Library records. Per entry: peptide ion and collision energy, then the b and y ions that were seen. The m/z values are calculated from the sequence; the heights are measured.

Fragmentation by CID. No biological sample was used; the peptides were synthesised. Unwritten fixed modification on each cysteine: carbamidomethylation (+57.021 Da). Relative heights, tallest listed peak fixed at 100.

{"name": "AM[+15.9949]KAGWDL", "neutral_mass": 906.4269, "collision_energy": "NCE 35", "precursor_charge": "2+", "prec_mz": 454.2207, "mz": [132.102, 219.080, 247.129, 331.160, 347.175, 388.673, 418.212, 433.208, 475.233, 490.230, 561.267, 661.313, 689.362, 776.340, 836.397], "abundance": [3, 17, 20, 2, 8, 100, 24, 5, 5, 3, 13, 27, 70, 23, 3], "label": ["y1", "b2", "y2", "b6++", "b3", "b7++", "b4", "y3", "b5", "y4", "y5", "b6", "y6", "b7", "y7"]}

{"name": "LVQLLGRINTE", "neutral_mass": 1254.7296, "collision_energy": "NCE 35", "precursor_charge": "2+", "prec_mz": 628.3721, "mz": [213.160, 341.218, 454.302, 476.235, 504.322, 522.296, 554.846, 567.386, 571.830, 689.358, 780.509, 802.442, 915.526, 1043.584], "abundance": [6, 19, 25, 6, 19, 38, 88, 56, 25, 100, 19, 31, 19, 12], "label": ["b2", "b3", "b4", "y4", "b9++", "y9++", "b10++", "b5", "y10++", "y6", "b7", "y7", "y8", "y9"]}

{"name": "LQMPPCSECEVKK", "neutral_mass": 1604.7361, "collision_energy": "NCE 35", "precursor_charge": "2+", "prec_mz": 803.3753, "mz": [242.150, 275.208, 373.190, 374.276, 470.243, 503.319, 568.757, 617.284, 663.349, 682.804, 727.327, 730.323, 746.833, 792.392, 879.424, 943.401, 1039.455, 1136.507, 1232.474, 1233.560, 1331.543, 1364.601, 1459.638], "abundance": [9, 2, 9, 5, 2, 2, 7, 100, 3, 53, 2, 3, 5, 2, 3, 1, 1, 12, 2, 57, 5, 10, 2], "label": ["b2", "y2", "b3", "y3", "b4", "y4", "y9++", "y10++", "y5", "y11++", "b6", "b12++", "y12++", "y6", "y7", "b8", "y8", "y9", "b10", "y10", "b11", "y11", "b12"]}

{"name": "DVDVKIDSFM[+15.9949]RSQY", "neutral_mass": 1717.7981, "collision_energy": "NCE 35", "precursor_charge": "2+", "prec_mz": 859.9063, "mz": [330.130, 429.198, 553.273, 557.293, 581.763, 583.774, 645.811, 661.824, 670.377, 695.345, 700.308, 705.340, 752.859, 769.369, 785.404, 802.393, 847.377, 872.436, 934.409, 1019.504, 1049.436, 1162.520, 1166.540, 1290.615, 1322.641, 1389.683, 1409.673], "abundance": [26, 16, 13, 4, 6, 3, 30, 9, 26, 100, 9, 9, 26, 93, 36, 45, 7, 3, 57, 4, 64, 55, 4, 25, 3, 1, 6], "label": ["b3", "b4", "y4", "b5", "y9++", "b10++", "y10++", "b11++", "b6", "y11++", "y5", "b12++", "y12++", "b13++", "b7", "y13++", "y6", "b8", "y7", "b9", "y8", "y9", "b10", "y10", "b11", "y11", "b12"]}

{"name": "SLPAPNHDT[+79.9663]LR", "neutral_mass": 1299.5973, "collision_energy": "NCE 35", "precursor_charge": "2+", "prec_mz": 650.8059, "mz": [288.203, 298.176, 369.213, 418.177, 466.266, 466.703, 469.217, 502.221, 550.748, 563.750, 584.244, 607.290, 721.303, 832.395, 835.346, 932.399, 1003.436, 1013.409, 1100.488, 1126.493], "abundance": [10, 1, 2, 6, 1, 11, 1, 47, 100, 4, 3, 6, 1, 2, 3, 13, 3, 4, 4, 2], "label": ["y2", "b3", "b4", "y6++", "b5", "y7++", "y3", "y8++", "y9++", "b10++", "y4", "y10++", "y5", "b8", "y6", "y7", "y8", "b9", "y9", "b10"]}

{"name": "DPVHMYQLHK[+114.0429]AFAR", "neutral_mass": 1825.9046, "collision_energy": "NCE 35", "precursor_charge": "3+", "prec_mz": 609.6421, "mz": [312.155, 393.224, 422.233, 449.214, 464.262, 478.775, 542.804, 561.263, 580.255, 624.336, 682.332, 689.856, 706.399, 717.851, 758.385, 807.920, 843.458, 984.461], "abundance": [5, 2, 10, 5, 12, 5, 12, 5, 5, 26, 2, 26, 14, 2, 100, 14, 5, 2], "label": ["b3", "y3", "y6++", "b4", "y4", "y7++", "y8++", "b9++", "b5", "y9++", "b10++", "y10++", "y5", "b11++", "y11++", "y12++", "y6", "b8"]}

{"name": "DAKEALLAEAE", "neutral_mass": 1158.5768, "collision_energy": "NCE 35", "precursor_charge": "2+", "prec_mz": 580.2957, "mz": [219.098, 314.669, 315.166, 348.140, 406.729, 419.177, 444.209, 471.251, 487.264, 506.769, 515.246, 522.782, 532.261, 628.330, 645.345, 716.383, 741.414, 812.451, 845.425, 941.494, 973.520, 1012.531], "abundance": [24, 1, 2, 27, 6, 64, 6, 27, 8, 52, 27, 3, 40, 49, 16, 3, 100, 78, 7, 48, 3, 25], "label": ["y2", "b6++", "b3", "y3", "b8++", "y4", "b4", "b9++", "y9++", "b10++", "b5", "y10++", "y5", "b6", "y6", "y7", "b7", "b8", "y8", "b9", "y9", "b10"]}

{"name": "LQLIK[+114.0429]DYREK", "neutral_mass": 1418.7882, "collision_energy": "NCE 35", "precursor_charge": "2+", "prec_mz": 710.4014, "mz": [242.150, 276.155, 355.234, 355.732, 432.257, 468.318, 476.746, 494.777, 533.288, 572.827, 589.830, 595.320, 637.349, 653.859, 825.483, 952.485, 988.546, 1065.569, 1144.647, 1178.653, 1273.690], "abundance": [38, 3, 41, 18, 11, 18, 9, 1, 19, 4, 100, 68, 13, 71, 21, 35, 3, 13, 7, 12, 2], "label": ["b2", "y2", "b3", "b5++", "y3", "b4", "y6++", "b7++", "y7++", "b8++", "y8++", "y4", "b9++", "y9++", "b6", "y6", "b7", "y7", "b8", "y8", "b9"]}

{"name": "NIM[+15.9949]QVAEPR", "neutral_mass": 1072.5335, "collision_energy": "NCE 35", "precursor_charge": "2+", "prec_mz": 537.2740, "mz": [175.119, 228.134, 272.172, 286.164, 350.193, 375.170, 401.214, 423.711, 472.251, 480.253, 503.228, 571.320, 602.297, 673.334, 699.378, 802.376, 846.414, 899.429, 959.498], "abundance": [11, 21, 100, 1, 3, 20, 77, 59, 93, 61, 20, 33, 57, 64, 43, 73, 99, 14, 3], "label": ["y1", "b2", "y2", "y5++", "y6++", "b3", "y3", "y7++", "y4", "y8++", "b4", "y5", "b5", "b6", "y6", "b7", "y7", "b8", "y8"]}

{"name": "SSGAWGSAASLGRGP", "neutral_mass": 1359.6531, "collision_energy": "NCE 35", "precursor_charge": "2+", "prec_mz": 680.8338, "mz": [232.093, 303.130, 329.193, 386.215, 408.222, 436.733, 489.209, 499.299, 529.773, 546.231, 565.291, 586.331, 593.802, 594.791, 623.302, 633.263, 637.318, 657.368, 704.300, 728.405, 775.337, 815.437, 862.369, 872.458, 975.453, 1032.474, 1058.538, 1129.575, 1188.576, 1245.597], "abundance": [3, 6, 13, 61, 2, 3, 31, 29, 24, 7, 12, 87, 11, 63, 37, 34, 18, 67, 10, 26, 20, 23, 12, 100, 17, 8, 27, 3, 34, 8], "label": ["b3", "b4", "y3", "y4", "y9++", "y10++", "b5", "y5", "y11++", "b6", "y12++", "y6", "y13++", "b13++", "b14++", "b7", "y14++", "y7", "b8", "y8", "b9", "y9", "b10", "y10", "b11", "b12", "y11", "y12", "b13", "b14"]}

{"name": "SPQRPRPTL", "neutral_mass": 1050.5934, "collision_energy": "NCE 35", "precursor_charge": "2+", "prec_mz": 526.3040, "mz": [185.092, 233.150, 243.655, 313.151, 330.202, 361.706, 370.232, 410.233, 434.262, 460.757, 482.788, 486.303, 566.305, 583.356, 722.406, 739.457, 920.506], "abundance": [5, 4, 2, 4, 19, 57, 9, 4, 18, 61, 14, 8, 5, 100, 33, 6, 2], "label": ["b2", "y2", "y4++", "b3", "y3", "b6++", "y6++", "b7++", "y7++", "b8++", "y8++", "y4", "b5", "y5", "b6", "y6", "b8"]}

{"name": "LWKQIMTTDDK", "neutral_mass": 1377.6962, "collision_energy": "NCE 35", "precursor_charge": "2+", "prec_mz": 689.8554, "mz": [262.140, 300.171, 377.167, 412.197, 428.266, 476.226, 478.214, 501.776, 540.274, 556.324, 559.289, 579.262, 616.803, 633.313, 669.408, 710.303, 800.449, 823.387, 901.496, 951.445, 1002.544, 1079.540, 1117.571, 1232.598, 1265.620], "abundance": [26, 30, 8, 2, 8, 2, 14, 6, 100, 39, 5, 33, 8, 43, 29, 48, 19, 56, 8, 95, 5, 63, 42, 15, 5], "label": ["y2", "b2", "y3", "y7++", "b3", "y8++", "y4", "b8++", "y9++", "b4", "b9++", "y5", "b10++", "y10++", "b5", "y6", "b6", "y7", "b7", "y8", "b8", "y9", "b9", "b10", "y10"]}

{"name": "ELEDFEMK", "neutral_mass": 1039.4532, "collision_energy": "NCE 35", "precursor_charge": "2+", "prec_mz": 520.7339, "mz": [243.134, 277.636, 278.153, 372.177, 399.671, 407.196, 456.213, 487.203, 554.264, 669.291, 763.314, 798.334, 894.355], "abundance": [13, 8, 29, 3, 13, 100, 8, 8, 39, 63, 5, 16, 8], "label": ["b2", "y4++", "y2", "b3", "y6++", "y3", "y7++", "b4", "y4", "y5", "b6", "y6", "b7"]}

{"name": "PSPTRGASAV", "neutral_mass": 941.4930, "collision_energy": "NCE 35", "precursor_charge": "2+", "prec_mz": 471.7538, "mz": [185.092, 189.123, 276.155, 334.180, 377.696, 379.711, 404.214, 413.214, 423.227, 539.294, 560.315, 661.363, 667.352, 754.384, 758.416, 825.421, 845.448], "abundance": [26, 3, 2, 5, 4, 76, 16, 28, 8, 4, 1, 2, 7, 2, 100, 5, 10], "label": ["b2", "y2", "y3", "b7++", "b8++", "y8++", "y5", "b9++", "y9++", "b5", "y6", "y7", "b7", "b8", "y8", "b9", "y9"]}